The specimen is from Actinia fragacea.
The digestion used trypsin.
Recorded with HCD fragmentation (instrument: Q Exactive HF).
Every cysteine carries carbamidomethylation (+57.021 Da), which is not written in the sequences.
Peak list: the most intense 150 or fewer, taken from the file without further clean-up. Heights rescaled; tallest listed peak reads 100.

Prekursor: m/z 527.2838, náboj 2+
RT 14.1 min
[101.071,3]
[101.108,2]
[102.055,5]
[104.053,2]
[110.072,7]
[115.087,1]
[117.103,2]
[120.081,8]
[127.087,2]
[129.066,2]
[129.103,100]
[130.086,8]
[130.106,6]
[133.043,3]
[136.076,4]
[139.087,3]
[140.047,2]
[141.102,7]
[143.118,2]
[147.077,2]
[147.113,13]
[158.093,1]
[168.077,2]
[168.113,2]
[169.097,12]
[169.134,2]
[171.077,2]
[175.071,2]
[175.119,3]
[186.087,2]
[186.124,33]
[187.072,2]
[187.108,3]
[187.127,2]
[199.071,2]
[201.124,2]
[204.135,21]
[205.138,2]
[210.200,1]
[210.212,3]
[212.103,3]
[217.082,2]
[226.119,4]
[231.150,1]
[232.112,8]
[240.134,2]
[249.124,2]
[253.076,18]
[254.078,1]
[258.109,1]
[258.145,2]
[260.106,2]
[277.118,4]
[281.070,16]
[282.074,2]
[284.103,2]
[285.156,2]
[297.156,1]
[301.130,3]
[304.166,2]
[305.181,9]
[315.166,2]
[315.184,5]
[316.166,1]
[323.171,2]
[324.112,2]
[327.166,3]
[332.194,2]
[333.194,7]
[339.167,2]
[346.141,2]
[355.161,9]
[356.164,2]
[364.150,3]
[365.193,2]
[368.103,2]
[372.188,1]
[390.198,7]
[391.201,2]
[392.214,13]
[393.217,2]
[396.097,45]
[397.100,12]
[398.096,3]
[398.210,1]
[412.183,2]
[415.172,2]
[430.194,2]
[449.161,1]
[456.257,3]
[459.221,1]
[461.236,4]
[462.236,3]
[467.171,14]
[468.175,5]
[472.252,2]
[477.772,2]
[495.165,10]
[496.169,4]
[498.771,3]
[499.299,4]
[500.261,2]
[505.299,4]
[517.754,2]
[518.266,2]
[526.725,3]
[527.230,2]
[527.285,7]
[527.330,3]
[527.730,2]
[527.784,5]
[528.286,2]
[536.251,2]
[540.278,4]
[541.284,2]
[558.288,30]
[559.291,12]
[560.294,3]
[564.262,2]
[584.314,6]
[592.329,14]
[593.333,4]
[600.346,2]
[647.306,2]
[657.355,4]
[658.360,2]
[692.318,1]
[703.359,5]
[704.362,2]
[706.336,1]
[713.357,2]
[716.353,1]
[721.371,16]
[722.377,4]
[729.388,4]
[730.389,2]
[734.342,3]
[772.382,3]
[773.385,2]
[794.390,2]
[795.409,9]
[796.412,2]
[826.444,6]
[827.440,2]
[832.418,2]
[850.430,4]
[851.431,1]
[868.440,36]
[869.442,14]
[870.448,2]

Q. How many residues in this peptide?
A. Its length is 10 residues.

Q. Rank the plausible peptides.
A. GKFESLSTGK, probability 99%

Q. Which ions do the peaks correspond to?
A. 129.103 [y1-18] | 868.440 [y8] | 186.124 [b2] | 204.135 [y2] | 721.371 [y7] | 592.329 [y6] | 869.442 [y8 M+1] | 392.214 [y4] | 147.113 [y1] | 169.097 [b2-17] | 305.181 [y3] | 120.081 [Imm-F] | 130.086 [y1-17] | 333.194 [b3] | 527.285 [precursor^2+] | 130.106 [y1-18 M+1] | 315.184 [b3-18] | 102.055 [Imm-E] | 703.359 [y7-18] | 527.784 [precursor^2+ M+1] | 722.377 [y7 M+1] | 505.299 [y5] | 593.333 [y6 M+1] | 850.430 [b8] | 498.771 [y9^2+] | 364.150 [int(FES)] | 187.108 [y2-17] | 346.141 [int(FES-18)] | 832.418 [b8-18] | 187.127 [b2 M+1] | 528.286 [precursor^2+ M+2] | 393.217 [y4 M+1] | 704.362 [y7-18 M+1] | 205.138 [y2 M+1] | 168.113 [b2-18] | 870.448 [y8 M+2] | 101.108 [Imm-K] | 851.431 [b8 M+1]

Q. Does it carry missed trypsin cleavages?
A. The enzyme failed to cut after K2, giving a count of 1.

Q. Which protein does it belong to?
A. Uncharacterized protein LOC116305862 (LOC116305862, A0A6P8IX77, Actinia tenebrosa), residues 28 to 37.

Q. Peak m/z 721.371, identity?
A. The peak at m/z 721.371 is the ion y7, which here means the last 7 residues (ESLSTGK), charge 1+.